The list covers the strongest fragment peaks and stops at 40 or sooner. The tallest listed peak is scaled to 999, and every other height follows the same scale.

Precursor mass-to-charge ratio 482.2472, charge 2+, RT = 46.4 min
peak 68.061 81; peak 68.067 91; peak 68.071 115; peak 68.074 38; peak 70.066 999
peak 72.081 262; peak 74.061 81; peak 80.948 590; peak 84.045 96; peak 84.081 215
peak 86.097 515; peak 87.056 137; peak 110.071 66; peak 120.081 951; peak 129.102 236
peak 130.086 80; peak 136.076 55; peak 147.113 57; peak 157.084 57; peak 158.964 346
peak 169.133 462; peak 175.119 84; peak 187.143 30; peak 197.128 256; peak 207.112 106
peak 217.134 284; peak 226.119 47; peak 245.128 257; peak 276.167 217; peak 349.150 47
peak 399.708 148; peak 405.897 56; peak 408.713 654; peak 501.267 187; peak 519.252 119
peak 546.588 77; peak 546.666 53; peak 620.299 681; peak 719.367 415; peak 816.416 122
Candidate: FPVTNETR
Posterior probability: 99%
Modified residues: none
Chemical formula: C42H66N12O14
Monoisotopic mass: 962.4821 Da
Observed mass: 962.480 Da
Residues whose order the peaks leave open: N5-E6
Peaks accounted for: P immonium (70.066) | V immonium (72.081) | T immonium (74.061) | E-18 immonium (84.045) | N immonium (87.056) | F immonium (120.081) | internal PV-28 (169.133) | y1 (175.119) | internal PV (197.128) | a2 (217.134) | b2 (245.128) | y2 (276.167) | y7-18^2+ (399.708) | y7^2+ (408.713) | y4 (519.252) | y5 (620.299) | y6 (719.367) | y7 (816.416)

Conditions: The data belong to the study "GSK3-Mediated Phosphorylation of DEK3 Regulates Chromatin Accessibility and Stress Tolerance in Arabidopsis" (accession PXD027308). The origin of the sample is Arabidopsis thaliana. Sample details: material: seedling nuclei; time: 10 days old; genotype: DEK3 T313D-GFP (phospho-mimic); treatment: GFP immunoprecipitation; extract: anti-GFP pull-down of cross-linked nuclear extract. Peptides were produced with trypsin as the protease. These are HCD spectra acquired on Q Exactive.